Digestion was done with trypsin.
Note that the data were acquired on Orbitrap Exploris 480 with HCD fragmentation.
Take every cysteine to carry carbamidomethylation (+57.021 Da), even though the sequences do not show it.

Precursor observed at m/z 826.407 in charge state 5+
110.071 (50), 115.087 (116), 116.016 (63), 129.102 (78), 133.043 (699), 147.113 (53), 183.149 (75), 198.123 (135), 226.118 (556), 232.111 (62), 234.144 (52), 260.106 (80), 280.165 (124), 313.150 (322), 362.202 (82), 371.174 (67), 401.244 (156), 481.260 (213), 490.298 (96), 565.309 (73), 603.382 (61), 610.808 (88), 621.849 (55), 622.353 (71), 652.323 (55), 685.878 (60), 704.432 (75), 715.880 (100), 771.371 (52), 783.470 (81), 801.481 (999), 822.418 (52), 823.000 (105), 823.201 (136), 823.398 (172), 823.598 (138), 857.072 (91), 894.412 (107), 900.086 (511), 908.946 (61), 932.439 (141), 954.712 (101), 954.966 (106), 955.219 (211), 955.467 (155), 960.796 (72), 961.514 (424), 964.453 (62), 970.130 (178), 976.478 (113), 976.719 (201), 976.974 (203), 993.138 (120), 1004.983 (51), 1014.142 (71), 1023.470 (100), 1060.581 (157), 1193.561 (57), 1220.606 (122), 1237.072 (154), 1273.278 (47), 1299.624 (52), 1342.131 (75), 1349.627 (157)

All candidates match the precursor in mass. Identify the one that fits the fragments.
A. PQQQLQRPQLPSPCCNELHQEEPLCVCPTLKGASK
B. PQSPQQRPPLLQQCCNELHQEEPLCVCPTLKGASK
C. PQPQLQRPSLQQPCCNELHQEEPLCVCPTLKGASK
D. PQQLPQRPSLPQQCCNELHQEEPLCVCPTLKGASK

Choice B (PQSPQQRPPLLQQCCNELHQEEPLCVCPTLKGASK). Matched b and y ions by option: 23 for A, 28 for B, 23 for C and 25 for D.

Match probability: 99%
Assignments: 801.48: y8+, 133.04: imm. C(cam), 226.12: b2+, 900.09: b22+++, 961.51: y9+, 313.15: b3+, 481.26: y9++, 970.13: b24+++, 823.40: prec-NH3^5 M+2, 1349.63: b22++, 1060.58: y10+, 401.24: y8++, 932.44: b23+++, 823.60: prec-NH3^5 M+3, 823.20: prec-NH3^5 M+1, 198.12: a2+, 1220.61: y11+, 823.00: prec-NH3^5, 715.88: y13++, 1023.47: b25+++, 490.30: y5+, 857.07: b21+++, 610.81: y11++, 362.20: y4+, 783.47: y8-H2O+, 260.11: internal CV, 129.10: y1-H2O+, 704.43: y7+, 565.31: b10++, 622.35: b11++ M+1, 371.17: internal PLC, 232.11: internal CV-CO, 603.38: y6+, 908.95: y16++, 685.88: b12++, 621.85: b11++, 147.11: y1+, 822.42: b7+, 234.14: y2+, 771.37: b19+++, 110.07: imm. H